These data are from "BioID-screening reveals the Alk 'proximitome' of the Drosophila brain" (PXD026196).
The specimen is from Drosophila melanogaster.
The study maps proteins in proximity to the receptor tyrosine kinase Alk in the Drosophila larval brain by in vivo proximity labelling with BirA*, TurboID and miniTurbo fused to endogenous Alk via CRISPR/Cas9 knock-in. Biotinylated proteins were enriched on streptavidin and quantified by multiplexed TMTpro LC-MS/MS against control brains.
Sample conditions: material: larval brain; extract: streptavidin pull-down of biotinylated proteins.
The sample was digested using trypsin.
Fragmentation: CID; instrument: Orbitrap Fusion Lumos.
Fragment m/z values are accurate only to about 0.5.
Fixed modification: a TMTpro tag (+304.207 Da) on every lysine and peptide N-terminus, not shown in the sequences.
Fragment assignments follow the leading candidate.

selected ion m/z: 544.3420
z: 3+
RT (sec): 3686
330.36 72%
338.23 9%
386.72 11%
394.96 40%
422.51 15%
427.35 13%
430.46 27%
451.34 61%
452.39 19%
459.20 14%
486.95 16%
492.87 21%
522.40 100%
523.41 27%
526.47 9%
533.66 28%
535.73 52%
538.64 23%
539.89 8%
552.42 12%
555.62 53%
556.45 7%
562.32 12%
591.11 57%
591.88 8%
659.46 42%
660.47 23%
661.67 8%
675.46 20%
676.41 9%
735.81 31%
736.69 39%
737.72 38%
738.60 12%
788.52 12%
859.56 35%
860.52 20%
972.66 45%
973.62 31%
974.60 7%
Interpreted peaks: 451.34 = y1 +K; 522.40 = y2 +A; 659.46 = y3 +H; 330.36 = y3^2; 386.72 = y4^2 +L; 422.51 = y5^2 +A; 535.73 = y7^2 +LI; 562.32 = b2 +QE; 675.46 = b3 +L; 788.52 = b4 +I; 394.96 = b4^2; 859.56 = b5 +A; 430.46 = b5^2; 972.66 = b6 +L; 486.95 = b6^2; 555.62 = b7^2 +H; 591.11 = b8^2 +A; 538.64 = prec-H2O^3; 452.39 = y1 M+1; 523.41 = y2 M+1; 660.47 = y3 M+1; 676.41 = b3 M+1; 860.52 = b5 M+1; 973.62 = b6 M+1
Best hit: QELIALHAK, probability 0.99
Molecular formula: C62[13C]14H129N15[15N]4O19
Theoretical neutral mass: 1630.0063 Da
Share of listed intensity explained: 76%
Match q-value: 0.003
Protein: Large ribosomal subunit protein eL19 (RpL19, P36241)
Residues: 182-190
Precursor neutral mass: 1630.004 Da